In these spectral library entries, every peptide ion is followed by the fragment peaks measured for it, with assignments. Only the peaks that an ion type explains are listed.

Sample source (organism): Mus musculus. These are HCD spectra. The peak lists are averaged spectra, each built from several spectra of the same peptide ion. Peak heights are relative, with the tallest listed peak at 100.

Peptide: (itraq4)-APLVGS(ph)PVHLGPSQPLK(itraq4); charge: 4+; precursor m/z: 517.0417
(101.0714,21.0) immonium Q
(110.0717,23.4) immonium H
(145.1087,17.3) tag ion
(183.1494,15.9) internal-PL-CO
(188.1517,15.1) a1
(211.1441,7.7) internal-PL
(216.1467,24.4) b1
(251.1505,6.3) internal-HL
(251.1791,36.1) y3²⁺
(291.2155,86.9) y1
(398.2886,7.0) a3
(404.2995,46.9) y2
(426.2840,47.3) b3
(492.7917,18.8) b9-H3PO4²⁺
(497.3553,3.8) a4
(501.3524,100.0) y3
(525.3524,17.0) b4
(541.7786,10.6) b9²⁺
(549.3322,5.5) b10-H3PO4²⁺
(577.8447,25.4) b11-H3PO4²⁺
(612.3875,8.1) y4-NH3
(626.8333,9.7) b11²⁺
(651.3954,16.0) b6-H3PO4
(669.8934,5.7) b13-H3PO4²⁺
(709.8693,6.5) b13-H2O²⁺
(710.3738,6.9) b13-H2O²⁺ 13C
(847.5160,11.2) b8-H3PO4
(945.4903,3.7) b8
Confidence in the match: 0.99

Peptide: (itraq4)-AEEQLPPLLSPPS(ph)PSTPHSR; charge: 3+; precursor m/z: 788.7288
(308.1965,8.7) internal-LPP
(362.1097,7.8) internal-PPS(ph)
(421.2807,7.0) internal-LPPL
(425.7113,6.1) y8-H3PO4²⁺
(474.2337,5.8) b3
(496.2625,15.0) y4
(508.3114,15.6) internal-PPLLS
(522.7632,19.5) y10-H3PO4²⁺
(523.2722,7.1) y10-H3PO4²⁺ 13C
(562.7446,5.7) y10-H2O²⁺
(566.2815,5.5) y11-H3PO4²⁺
(571.7518,100.0) y10²⁺
(602.2893,23.5) b4
(615.2693,11.1) y11²⁺
(687.3776,4.3) a5
(697.3624,4.3) b5-H2O
(715.3738,93.8) b5
(776.4161,7.5) y15-H3PO4²⁺
(781.3936,16.5) y7
(812.4310,6.0) b6
(825.4045,13.0) y15²⁺
(947.4683,13.4) y9-H3PO4
(1022.5614,14.3) b8
(1044.5231,7.9) y10-H3PO4
(1131.5457,4.5) y11-H3PO4
(1135.6458,6.4) b9
(1142.4962,16.9) y10
(1204.6697,6.4) b10-H2O
(1222.6821,8.1) b10
(1229.5282,5.2) y11
Confidence in the match: 0.95

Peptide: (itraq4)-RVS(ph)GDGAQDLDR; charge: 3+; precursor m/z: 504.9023
(101.0716,25.3) immonium Q
(112.0873,11.4) immonium R-NH3
(145.1092,25.0) tag ion
(158.0925,13.3) y1-NH3
(175.1191,100.0) y1
(235.1540,34.5) b3-H3PO4²⁺
(263.6653,13.3) b4-H3PO4²⁺
(273.1198,11.4) y2-NH3
(290.1459,20.9) y2
(314.6562,14.5) y5-H2O²⁺
(321.1785,78.4) b5-H3PO4²⁺
(349.6890,51.5) b6-H3PO4²⁺
(370.1670,13.9) b5²⁺
(398.6775,19.4) b6²⁺
(403.2302,58.2) y3
(449.2368,11.5) b8-H3PO4²⁺
(472.2444,48.3) precursor-H3PO4³⁺
(506.7511,22.1) b9-H3PO4²⁺
(518.2572,59.5) y4
(629.2888,37.6) y5-NH3
(641.3501,15.1) b5-H3PO4
(646.3146,35.3) y5
(698.3707,24.2) b6-H3PO4
(769.4060,18.7) b7-H3PO4
(774.3737,25.5) y7
Confidence in the match: 0.99

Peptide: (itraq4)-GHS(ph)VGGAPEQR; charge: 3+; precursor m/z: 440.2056
(110.0718,12.9) immonium H
(112.0875,15.6) immonium R-NH3
(175.1194,36.8) y1
(199.1083,7.5) internal-PE-CO
(204.6095,25.3) b3-H3PO4²⁺
(227.1026,11.8) internal-PE
(253.5979,11.1) b3²⁺
(254.1424,16.4) b4-H3PO4²⁺
(265.1402,57.3) y4²⁺
(282.6554,26.4) b5-H3PO4²⁺
(286.1518,10.5) y2-NH3
(303.1781,52.5) y2
(311.1654,54.2) b6-H3PO4²⁺
(331.6433,15.4) b5²⁺
(339.1915,15.7) b2
(360.1536,10.9) b6²⁺
(408.2123,54.9) b3-H3PO4
(432.2206,25.0) y3
(507.2775,9.6) b4-H3PO4
(512.2477,12.2) y4-NH3
(529.2742,100.0) y4
(564.3030,8.6) b5-H3PO4
(600.3134,9.7) y5
(621.3232,34.7) b6-H3PO4
(657.3318,22.3) y6
(692.3604,10.9) b7-H3PO4
(714.3544,50.4) y7
Confidence in the match: 0.99